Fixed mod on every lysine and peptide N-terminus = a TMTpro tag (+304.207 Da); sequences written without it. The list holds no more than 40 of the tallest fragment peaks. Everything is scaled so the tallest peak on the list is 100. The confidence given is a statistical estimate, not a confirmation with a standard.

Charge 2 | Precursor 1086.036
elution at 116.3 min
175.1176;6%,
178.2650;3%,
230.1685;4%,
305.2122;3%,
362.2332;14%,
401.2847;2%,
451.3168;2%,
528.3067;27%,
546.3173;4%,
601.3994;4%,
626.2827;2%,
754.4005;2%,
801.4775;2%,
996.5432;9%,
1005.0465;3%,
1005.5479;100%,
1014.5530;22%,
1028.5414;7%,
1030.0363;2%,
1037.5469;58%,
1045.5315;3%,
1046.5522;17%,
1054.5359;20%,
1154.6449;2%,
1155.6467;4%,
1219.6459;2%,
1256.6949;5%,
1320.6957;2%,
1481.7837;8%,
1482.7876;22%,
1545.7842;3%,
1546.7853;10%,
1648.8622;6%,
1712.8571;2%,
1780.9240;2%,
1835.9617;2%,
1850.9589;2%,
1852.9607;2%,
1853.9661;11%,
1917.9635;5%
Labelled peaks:
* 528.3067 = b3-H3PO4
* 1054.5359 = b9-H3PO4
* 362.2332 = b1
* 1481.7837 = y15-CH4SO
* 175.1176 = y1
* 601.3994 = y5
* 305.2122 = intact tag
* 1545.7842 = y15
* 1154.6449 = y12-CH4SO
* 754.4005 = b5-H3PO4
* 801.4775 = y7
* 626.2827 = b3
* 401.2847 = y3
Peptide call: GPS[Phospho]PETGAAAM[Oxidation]AESIIIR
Chance of being right: 0.90
Mods: phosphorylation on S3 and oxidation on M11
Share of listed intensity explained: 24%
Bond coverage: 6 of 17
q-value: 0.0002
Stretches of unproven order: P2-S3, P4-M11, A12-E13, S14-I15

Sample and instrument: The sample: fraction: 5. Digestion of the proteins employed trypsin. Peptides were fragmented with HCD.